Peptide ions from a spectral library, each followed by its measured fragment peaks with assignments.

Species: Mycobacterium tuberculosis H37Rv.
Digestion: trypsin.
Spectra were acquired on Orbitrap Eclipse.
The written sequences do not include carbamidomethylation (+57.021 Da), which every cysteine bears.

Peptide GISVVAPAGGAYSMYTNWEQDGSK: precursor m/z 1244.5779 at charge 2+
- 129.102/0.10 <y1-H2O>
- 136.076/0.14 <immonium Y>
- 141.102/0.21 <internal-AP-CO>
- 143.118/0.46 <a2>
- 159.092/0.08 <immonium W>
- 159.113/0.29 <internal-SV-CO>
- 169.097/0.17 <internal-AP>
- 171.113/0.30 <b2>
- 181.669/0.08
- 183.113/0.12
- 187.108/0.28 <internal-SV>
- 197.166/0.09
- 226.119/0.18 <internal-PAG>
- 228.135/0.20
- 240.135/0.99 <b3-H2O>
- 241.135/0.08
- 258.146/0.47 <b3>
- 266.151/0.17
- 268.166/0.20 <internal-VAP>
- 282.182/0.11
- 283.141/0.17 <internal-PAGG>
- 286.177/0.20 <internal-SVV>
- 291.167/0.33 <y3>
- 294.182/0.20
- 297.157/0.34 <internal-APAG>
- 311.172/0.16
- 311.209/0.26
- 313.224/0.08
- 315.167/0.15
- 325.188/0.19
- 326.184/0.21
- 329.220/0.10 <a4>
- 330.192/0.21
- 339.204/1.00 <b4-H2O>
- 343.199/0.08
- 354.179/0.44 <internal-PAGGA>
- 357.215/0.22 <b4>
- 365.220/0.19
- 382.246/0.10
- 393.249/0.09
- 396.226/0.32
- 397.224/0.14
- 406.193/0.22 <y4>
- 410.240/0.19
- 414.236/0.14
- 489.247/0.24
- 516.243/0.11 <y5-H2O>
- 517.235/0.47
- 534.254/0.22 <y5>
- 554.236/0.09
- 624.313/0.12
- 645.286/0.14 <y6-H2O>
- 663.296/0.36 <y6>
- 717.300/0.09
- 738.355/0.10
- 849.377/0.32 <y7>
- 898.368/0.08
- 946.397/0.09 <y8-NH3>
- 963.419/0.29 <y8>
- 1064.467/0.35 <y9>
- 1227.531/0.24 <y10>
- 1358.572/0.11 <y11>
- 1445.602/0.10 <y12>
- 1446.609/0.11 <y12 M+1>
Certainty: 0.99

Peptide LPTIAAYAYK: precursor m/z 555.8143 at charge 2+
- 119.049/0.32
- 120.081/0.09
- 129.102/0.12 <y1-H2O>
- 130.086/0.07 <y1-NH3>
- 136.076/0.17 <immonium Y>
- 147.113/0.17 <y1>
- 169.134/0.04
- 171.113/0.30 <internal-PT-CO>
- 175.119/0.06
- 181.098/0.21 <internal-PT-H2O>
- 183.150/0.26 <a2>
- 187.144/0.18 <internal-TI-CO>
- 197.129/0.06 <internal-TI-H2O>
- 199.108/0.31 <internal-PT>
- 207.113/0.05 <internal-AY-CO>
- 211.145/0.18 <b2>
- 215.140/0.05 <internal-TI>
- 226.119/0.10
- 226.156/0.08
- 235.108/0.08 <internal-AY>
- 268.166/0.06 <internal-TIA-H2O>
- 286.177/0.06 <internal-TIA>
- 292.166/0.05 <y2-H2O>
- 294.182/0.22 <b3-H2O>
- 306.146/0.17 <internal-AAY>
- 310.177/0.32 <y2>
- 312.193/0.19 <b3>
- 325.189/0.05
- 357.215/0.06 <internal-TIAA>
- 373.220/0.05
- 377.183/0.21 <internal-AAYA>
- 381.215/0.24 <y3>
- 383.230/0.09 <internal-PTIA>
- 409.220/0.04
- 419.230/0.04 <internal-IAAY>
- 430.268/0.07
- 437.972/0.06
- 454.268/0.08 <internal-PTIAA>
- 490.266/0.11 <y9-H2O^2>
- 499.273/0.48 <y9^2>
- 502.269/0.05
- 512.260/0.04
- 540.248/0.06
- 544.279/0.26 <y4>
- 573.315/0.12
- 586.357/0.05
- 589.334/0.07
- 591.315/0.05
- 599.321/0.05
- 615.316/0.32 <y5>
- 617.331/0.06 <internal-PTIAAY>
- 655.288/0.04
- 670.358/0.06
- 686.352/0.92 <y6>
- 688.367/0.07
- 720.406/0.06
- 770.316/0.05
- 799.437/0.75 <y7>
- 849.448/0.06
- 882.485/0.08
- 900.484/1.00 <y8>
- 910.467/0.17
- 997.536/0.22 <y9>
- 1052.572/0.06
Certainty: 0.99

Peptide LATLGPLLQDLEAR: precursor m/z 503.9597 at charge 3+
- 120.081/0.54
- 127.087/0.07 <internal-GP-CO>
- 129.102/0.11
- 136.076/0.10
- 149.045/0.11
- 155.081/0.14 <internal-GP>
- 157.133/0.25 <a2>
- 158.092/0.07 <y1-NH3>
- 175.119/0.40 <y1>
- 181.664/0.29
- 183.149/0.13 <internal-PL-CO>
- 185.129/0.17 <b2>
- 187.144/0.21 <internal-TL-CO>
- 191.118/0.22
- 201.123/0.12 <internal-DL-CO>
- 211.145/0.12 <internal-PL>
- 215.140/0.09 <internal-TL>
- 219.113/0.15
- 229.119/0.07 <internal-DL>
- 233.166/0.11
- 244.094/0.11 <internal-QD>
- 246.157/0.55 <y2>
- 261.160/0.07
- 268.167/0.24 <b3-H2O>
- 281.052/0.20
- 282.053/0.22
- 286.141/0.11
- 299.063/0.17
- 300.064/0.21
- 312.157/0.09
- 316.130/0.08
- 325.190/0.09
- 329.184/0.07
- 345.977/0.10
- 353.256/0.15
- 357.183/0.34
- 358.165/0.08 <internal-DLE>
- 375.200/0.34 <y3>
- 381.249/0.09 <b4-H2O>
- 391.166/0.09
- 414.248/0.13
- 416.040/0.23
- 438.271/0.18 <b5-H2O>
- 456.284/0.13 <b5>
- 476.820/0.09
- 477.323/0.10
- 486.204/0.10
- 488.286/0.60 <y4>
- 535.325/0.15 <b6-H2O>
- 553.337/0.09 <b6>
- 586.291/0.07 <y5-NH3>
- 603.313/0.85 <y5>
- 616.390/0.08
- 648.411/0.22 <b7-H2O>
- 666.424/0.14 <b7>
- 689.385/0.08
- 713.364/0.13 <y6-H2O>
- 714.348/0.42 <y6-NH3>
- 731.372/1.00 <y6>
- 788.453/0.12
- 809.419/0.09
- 844.456/0.37 <y7>
- 957.542/0.15 <y8>
- 1111.617/0.16 <y10>
Certainty: 0.99

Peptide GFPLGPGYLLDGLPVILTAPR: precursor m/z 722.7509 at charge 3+
- 119.049/0.26
- 120.081/0.10 <immonium F>
- 129.102/0.05
- 133.086/0.05
- 136.076/0.09 <immonium Y>
- 143.117/0.05
- 169.133/0.28 <internal-PV-CO>
- 175.119/0.08 <y1>
- 177.103/0.06 <a2>
- 181.660/0.17
- 183.150/0.07 <internal-PL-CO>
- 197.128/0.27 <internal-PV>
- 211.143/0.07 <internal-PL>
- 255.145/0.08 <y2-NH3>
- 268.167/0.08 <internal-PLG>
- 277.086/0.06
- 302.151/0.06 <b3>
- 310.212/0.11 <internal-LPV>
- 337.252/0.10
- 339.203/0.06
- 343.209/0.11 <y3>
- 354.279/0.20
- 372.291/0.08
- 390.169/0.05
- 433.778/0.14 <y8^2>
- 444.258/0.31 <y4>
- 466.229/0.05
- 521.281/0.05
- 537.252/0.09
- 555.279/0.07
- 557.341/0.32 <y5>
- 585.305/0.05 <internal-PLGPGY>
- 631.062/0.08
- 649.067/0.05
- 658.352/0.22
- 659.066/0.05
- 666.309/0.05
- 670.426/0.55 <y6>
- 677.069/0.18
- 684.322/0.08
- 698.388/0.10
- 705.272/0.09
- 769.497/0.16 <y7>
- 773.380/0.05
- 779.384/0.05
- 789.393/0.05 <b8>
- 797.411/0.09
- 866.358/0.05
- 866.547/1.00 <y8>
- 891.435/0.07
- 902.481/0.08 <b9>
- 926.466/0.14
- 983.517/0.06
- 1009.489/0.06
- 1015.519/0.05
- 1033.497/0.08
- 1055.471/0.07
- 1073.485/0.32
- 1151.667/0.06 <y11>
- 1187.615/0.08 <b12>
- 1204.523/0.07
- 1275.590/0.05
- 1300.688/0.10 <b13>
- 1301.713/0.05
Certainty: 0.99